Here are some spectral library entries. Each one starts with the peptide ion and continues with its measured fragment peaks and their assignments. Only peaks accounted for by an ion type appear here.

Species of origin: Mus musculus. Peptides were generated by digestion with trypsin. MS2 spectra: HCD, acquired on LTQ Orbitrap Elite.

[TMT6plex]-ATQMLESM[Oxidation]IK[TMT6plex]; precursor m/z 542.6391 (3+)
104.052 13 imm(M)
230.170 85 whole tag
301.206 9 b1
376.276 100 y1
402.252 16 b2
489.360 48 y2
502.319 13 a3
512.303 7 b3-H2O
530.314 86 b3
572.395 11 y3-CH4SO
633.361 16 a4
659.425 22 y4-CH4SO
661.354 76 b4
723.432 9 y4
746.442 8 a5
774.438 18 b5
788.474 12 y5-CH4SO
903.483 11 b6
Match confidence: 99%